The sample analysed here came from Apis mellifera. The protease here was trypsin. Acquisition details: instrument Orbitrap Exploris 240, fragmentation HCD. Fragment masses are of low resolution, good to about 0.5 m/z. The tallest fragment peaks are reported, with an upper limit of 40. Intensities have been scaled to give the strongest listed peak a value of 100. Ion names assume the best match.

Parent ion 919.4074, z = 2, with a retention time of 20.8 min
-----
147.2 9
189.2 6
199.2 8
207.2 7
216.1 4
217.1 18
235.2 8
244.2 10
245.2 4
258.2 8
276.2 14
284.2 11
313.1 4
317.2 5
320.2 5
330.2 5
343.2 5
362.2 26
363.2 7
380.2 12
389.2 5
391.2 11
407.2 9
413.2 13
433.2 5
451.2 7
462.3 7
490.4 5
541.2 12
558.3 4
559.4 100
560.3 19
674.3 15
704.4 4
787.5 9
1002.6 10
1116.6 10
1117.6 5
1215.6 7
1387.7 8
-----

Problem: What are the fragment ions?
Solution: 147.2 [y1 +K]; 276.2 [y2 +E]; 391.2 [y3 +D]; 462.3 [y4 +A]; 559.4 [y5 +P]; 674.3 [y6 +D]; 787.5 [y7 +L]; 1002.6 [y9 +SQ]; 1116.6 [y10 +N]; 1215.6 [y11 +V]; 1387.7 [y13 +GD]; 217.1 [b2 +DT]; 380.2 [b3 +Y]; 451.2 [b4 +A]; 258.2 [y2-H2O]; 199.2 [b2-H2O]; 362.2 [b3-H2O]; 433.2 [b4-H2O]; 490.4 [b5-H2O]; 704.4 [b7-H2O]; 189.2 [a2]; 560.3 [y5 13C]; 1117.6 [y10 13C]

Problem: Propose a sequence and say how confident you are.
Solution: DTYAGDVNSQLDPADEK
Probability: 99%
Also possible: none

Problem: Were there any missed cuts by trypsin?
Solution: Missed sites: 0.

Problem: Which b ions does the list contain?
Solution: b2, b3 and b4.